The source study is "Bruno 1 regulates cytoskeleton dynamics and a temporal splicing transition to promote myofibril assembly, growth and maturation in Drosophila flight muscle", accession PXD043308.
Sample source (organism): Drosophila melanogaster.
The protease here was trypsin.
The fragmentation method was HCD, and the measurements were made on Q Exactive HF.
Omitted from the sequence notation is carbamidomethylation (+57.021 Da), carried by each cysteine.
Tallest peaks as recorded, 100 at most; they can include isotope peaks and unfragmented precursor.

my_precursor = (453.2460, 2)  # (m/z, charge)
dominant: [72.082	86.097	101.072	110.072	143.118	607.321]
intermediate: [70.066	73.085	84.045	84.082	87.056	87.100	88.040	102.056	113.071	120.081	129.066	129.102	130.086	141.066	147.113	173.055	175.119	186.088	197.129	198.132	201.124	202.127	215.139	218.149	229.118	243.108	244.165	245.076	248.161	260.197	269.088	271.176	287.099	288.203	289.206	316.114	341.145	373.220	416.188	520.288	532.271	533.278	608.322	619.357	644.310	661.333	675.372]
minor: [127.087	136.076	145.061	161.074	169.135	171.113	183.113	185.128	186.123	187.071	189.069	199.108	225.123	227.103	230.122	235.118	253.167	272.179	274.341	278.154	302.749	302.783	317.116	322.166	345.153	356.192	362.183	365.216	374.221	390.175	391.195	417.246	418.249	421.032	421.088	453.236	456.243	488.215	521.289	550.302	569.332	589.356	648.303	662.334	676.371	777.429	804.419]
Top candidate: GAGIGANFAK, probability 99%
Mods: none; Elemental formula: C40H64N12O12; Calculated monoisotopic mass: 904.4767 Da; Explained intensity: 40%; Protein match: Large ribosomal subunit protein eL13 (RpL13, P41126); Residues: 82-91; Species: Drosophila melanogaster; Measured neutral mass: 904.477 Da
What each peak is: 84.08 -> K-NH3 immonium, 86.10 -> L/I immonium, 87.06 -> N immonium, 87.10 -> L/I immonium isotope, 101.07 -> a2, 120.08 -> F immonium, 129.07 -> b2, 129.10 -> y1-H2O, 130.09 -> y1-NH3, 147.11 -> y1, 186.09 -> b3, 201.12 -> y2-NH3, 202.13 -> y2-NH3 isotope, 218.15 -> y2, 243.11 -> internal GAN, 356.19 -> b5, 365.22 -> y3, 390.18 -> internal GANF, 533.28 -> y5-NH3, 550.30 -> y5, 607.32 -> y6, 608.32 -> y6 isotope, 777.43 -> y8